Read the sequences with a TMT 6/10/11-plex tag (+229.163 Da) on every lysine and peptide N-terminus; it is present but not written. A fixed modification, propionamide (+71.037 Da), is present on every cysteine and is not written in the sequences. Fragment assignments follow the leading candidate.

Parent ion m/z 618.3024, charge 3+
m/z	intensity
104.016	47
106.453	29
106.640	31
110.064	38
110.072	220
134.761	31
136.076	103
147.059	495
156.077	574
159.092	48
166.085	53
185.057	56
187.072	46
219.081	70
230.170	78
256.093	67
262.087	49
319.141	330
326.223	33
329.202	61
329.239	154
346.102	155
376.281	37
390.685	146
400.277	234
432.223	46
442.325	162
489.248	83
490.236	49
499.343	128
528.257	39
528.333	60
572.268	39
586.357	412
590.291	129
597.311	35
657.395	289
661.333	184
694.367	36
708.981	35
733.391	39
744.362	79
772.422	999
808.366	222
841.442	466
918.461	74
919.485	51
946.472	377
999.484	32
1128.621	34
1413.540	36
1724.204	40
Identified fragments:
ion	m/z
y1 +H	156.077
y2 +Y	319.141
y3 +L	432.223
y4 +G	489.248
y5 +T	590.291
y6 +A	661.333
y7 +M[+15.9949]	808.366
b2 +GL	400.277
b3 +W	586.357
b4 +A	657.395
b5 +D	772.422
b6 +C	946.472
int. AD	187.072
int. M[+15.9949]A	219.081
imm H	110.072
imm Y	136.076
imm W	159.092
tag ion	230.170
Suggested sequence: GLWADCVM[+15.9949]ATGLYH
Reliability: 0.99
Next best: n/a
Formula: C80[13C]4H126N19[15N]O23S2
Calculated mass: 1851.8851 Da
Precursor mass error: +0.2 ppm
Share of listed intensity explained: 60%
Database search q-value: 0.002
Observed mass: 1851.885 Da
Termini: one end was not made by the enzyme

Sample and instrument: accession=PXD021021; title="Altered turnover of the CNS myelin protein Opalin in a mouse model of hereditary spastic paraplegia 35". The sample derives from Mus musculus. Conditions of this sample: material: brain myelin; mixed conditions: wild type and FA2H knockout at 6, 13 and 17 months. Proteolysis was carried out with trypsin. The measurements were made on LTQ Orbitrap Velos. Note that fragments of known charge are reported as if singly charged.